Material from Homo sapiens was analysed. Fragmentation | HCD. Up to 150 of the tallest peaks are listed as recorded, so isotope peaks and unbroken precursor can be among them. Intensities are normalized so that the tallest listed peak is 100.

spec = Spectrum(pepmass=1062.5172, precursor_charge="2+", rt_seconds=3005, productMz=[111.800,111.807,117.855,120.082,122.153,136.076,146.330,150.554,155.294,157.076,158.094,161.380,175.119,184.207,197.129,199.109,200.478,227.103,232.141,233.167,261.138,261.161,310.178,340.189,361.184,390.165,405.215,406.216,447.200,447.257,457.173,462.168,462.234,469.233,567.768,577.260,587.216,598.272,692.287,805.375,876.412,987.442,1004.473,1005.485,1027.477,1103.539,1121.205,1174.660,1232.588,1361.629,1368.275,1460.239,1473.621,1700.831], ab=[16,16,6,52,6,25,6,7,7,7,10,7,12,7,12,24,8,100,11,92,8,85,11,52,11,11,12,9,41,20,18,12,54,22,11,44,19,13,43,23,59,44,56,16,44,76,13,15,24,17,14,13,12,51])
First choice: IFYPEIEEVQALDDTERG - confident, 99%
PTMs: none | Theoretical neutral mass: 2123.0059 Da | Backbone bonds with an ion: 13 of 17 | Protein match: Deoxyuridine 5'-triphosphate nucleotidohydrolase, mitochondrial (DUT, P33316) | Position in protein: 225-242 | Precursor neutral mass: 2123.020 Da
Identified fragments: 227.103 [int. PE], 233.167 [a2], 261.161 [b2], 1103.539 [y10], 876.412 [y8], 1004.473 [y9], 462.234 [y4], 120.082 [imm(F)], 340.189 [int. PEI], 1700.831 [y15], 577.260 [y5], 987.442 [y9-NH3], 692.287 [y6], 136.076 [imm(Y)], 199.109 [int. PE-CO], 1232.588 [y11], 805.375 [y7], 469.233 [int. PEIE], 1361.629 [y12], 1005.485 [y9 M+1], 598.272 [int. PEIEE], 361.184 [y3], 390.165 [int. YPE], 232.141 [y2]